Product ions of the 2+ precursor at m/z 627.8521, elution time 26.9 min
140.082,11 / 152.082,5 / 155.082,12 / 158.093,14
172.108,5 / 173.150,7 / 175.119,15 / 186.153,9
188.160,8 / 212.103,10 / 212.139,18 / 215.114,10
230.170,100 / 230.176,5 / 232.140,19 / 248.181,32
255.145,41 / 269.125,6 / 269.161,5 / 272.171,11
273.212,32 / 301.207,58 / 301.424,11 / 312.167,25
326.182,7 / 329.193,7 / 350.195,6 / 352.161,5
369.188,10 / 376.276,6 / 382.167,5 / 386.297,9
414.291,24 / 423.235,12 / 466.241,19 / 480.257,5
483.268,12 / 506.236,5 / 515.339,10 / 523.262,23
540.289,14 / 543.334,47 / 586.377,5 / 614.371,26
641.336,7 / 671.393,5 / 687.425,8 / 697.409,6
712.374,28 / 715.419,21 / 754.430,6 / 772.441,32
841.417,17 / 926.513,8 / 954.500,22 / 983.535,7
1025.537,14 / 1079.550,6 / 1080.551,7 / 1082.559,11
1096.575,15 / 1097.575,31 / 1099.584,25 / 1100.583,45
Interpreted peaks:
175.119 y1 +R
272.171 y2 +P
329.193 y3 +G
483.268 y5 +PG
540.289 y6 +G
641.336 y7 +T
712.374 y8 +A
841.417 y9 +E
954.500 y10 +L
301.207 b1 +[TMT6plex]-A
414.291 b2 +L
543.334 b3 +E
614.371 b4 +A
715.419 b5 +T
772.441 b6 +G
926.513 b8 +PG
983.535 b9 +G
158.093 y1-NH3
255.145 y2-NH3
312.167 y3-NH3
369.188 y4-NH3
466.241 y5-NH3
523.262 y6-NH3
697.409 b5-H2O
754.430 b6-H2O
273.212 a1
386.297 a2
515.339 a3
586.377 a4
687.425 a5
155.082 internal-GP
212.103 internal-GPG
269.125 internal-GPGG
230.170 cleaved tag
Possible sequences:
* [TMT6plex]-ALEATGPGGPR - fairly confident, 90%
Mods: a TMT 6/10/11-plex tag on the N-terminus | Calculated monoisotopic mass: 1253.6931 Da | Precursor mass error: -2.7 ppm | Matched intensity: 66% | Source protein: Centrosomal protein of 131 kDa (Cep131, Q62036) | Measured neutral mass: 1253.690 Da | Order not fixed by the main ion series: P7-G8

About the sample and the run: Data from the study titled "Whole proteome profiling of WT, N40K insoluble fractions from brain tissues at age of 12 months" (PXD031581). The origin of the sample is Mus musculus. Experimental condition: run type: fraction series; material: hippocampus; time: 12 months of age; extract: RIPA-insoluble fraction (8 M urea, 2% SDS); tmt mix: wild type and N40K transgenic; fraction: 34. enzyme=trypsin. These are HCD spectra acquired on Q Exactive HF.